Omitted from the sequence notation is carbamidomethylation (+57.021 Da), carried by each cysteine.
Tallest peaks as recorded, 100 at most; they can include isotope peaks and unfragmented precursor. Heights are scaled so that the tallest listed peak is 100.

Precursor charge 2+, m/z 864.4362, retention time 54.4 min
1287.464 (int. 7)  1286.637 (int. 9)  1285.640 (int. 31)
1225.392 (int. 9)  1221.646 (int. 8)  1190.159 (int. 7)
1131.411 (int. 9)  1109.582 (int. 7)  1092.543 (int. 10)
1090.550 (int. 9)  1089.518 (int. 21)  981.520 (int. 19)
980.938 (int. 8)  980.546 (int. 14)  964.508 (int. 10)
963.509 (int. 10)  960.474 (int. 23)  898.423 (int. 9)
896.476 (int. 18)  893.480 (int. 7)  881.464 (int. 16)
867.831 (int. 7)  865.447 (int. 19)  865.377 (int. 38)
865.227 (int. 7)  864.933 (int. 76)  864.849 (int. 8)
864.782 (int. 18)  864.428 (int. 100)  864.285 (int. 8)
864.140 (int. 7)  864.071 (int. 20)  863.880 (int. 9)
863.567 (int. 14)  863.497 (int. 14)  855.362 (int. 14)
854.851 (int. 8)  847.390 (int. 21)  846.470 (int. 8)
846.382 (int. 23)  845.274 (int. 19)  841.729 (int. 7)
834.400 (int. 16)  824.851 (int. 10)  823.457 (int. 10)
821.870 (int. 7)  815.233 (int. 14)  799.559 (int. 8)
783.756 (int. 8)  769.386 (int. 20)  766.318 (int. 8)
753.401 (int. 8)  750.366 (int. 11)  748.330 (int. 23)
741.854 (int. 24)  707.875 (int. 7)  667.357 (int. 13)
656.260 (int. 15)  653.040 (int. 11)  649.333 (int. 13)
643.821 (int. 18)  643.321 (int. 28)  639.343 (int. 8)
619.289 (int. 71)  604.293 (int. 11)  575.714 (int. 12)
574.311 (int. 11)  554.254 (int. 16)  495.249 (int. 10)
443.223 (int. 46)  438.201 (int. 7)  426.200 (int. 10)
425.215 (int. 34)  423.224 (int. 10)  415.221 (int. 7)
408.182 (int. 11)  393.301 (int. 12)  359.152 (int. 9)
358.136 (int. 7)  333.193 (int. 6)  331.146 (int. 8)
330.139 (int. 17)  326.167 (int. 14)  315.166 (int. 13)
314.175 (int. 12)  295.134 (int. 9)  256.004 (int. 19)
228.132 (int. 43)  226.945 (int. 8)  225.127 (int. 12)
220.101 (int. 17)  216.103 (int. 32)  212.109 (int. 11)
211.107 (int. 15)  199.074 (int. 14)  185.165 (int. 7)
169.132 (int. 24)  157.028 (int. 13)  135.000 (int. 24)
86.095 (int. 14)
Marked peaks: 619.289 = y5 | 748.330 = y6 | 960.474 = y8 | 1089.518 = y9 | 1285.640 = y11 | 643.321 = y11^2 | 228.132 = b2 | 315.166 = b3 | 443.223 = b4 | 639.343 = b6 | 881.464 = b8 | 980.546 = b9 | 1109.582 = b10 | 896.476 = y8-CH4SO | 1221.646 = y11-CH4SO | 741.854 = y13-H2O^2 | 211.107 = b2-NH3 | 425.215 = b4-H2O | 426.200 = b4-NH3 | 750.366 = b7-H2O | 963.509 = b9-NH3 | 1092.543 = b10-NH3 | 864.428 = p^2 | 326.167 = internal PVE | 330.139 = internal NSQ | 86.095 = imm. L/I | 331.146 = internal NSQ+i | 643.821 = y11^2+i | 864.933 = p^2+i | 964.508 = b9-NH3+i | 1286.637 = y11+i
Assignment: INSQPVELVEPEM(+15.99)AR (firm)
Elemental formula: C73H122N20O26S
Monoisotopic mass: 1726.8560 Da
Error: +1.1 ppm
Backbone bonds with an ion: 8 of 14
Source protein: Small ribosomal subunit protein uS9 (rps9P, I3R8A3)
Residues: 27-41
Protein's organism: Haloferax mediterranei
Residues whose order the peaks leave open: I1-N2, P5-V6, P11-R15

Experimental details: This one is from Haloferax mediterranei ATCC 33500. Proteolytic enzyme: trypsin. Fragmentation method: CID.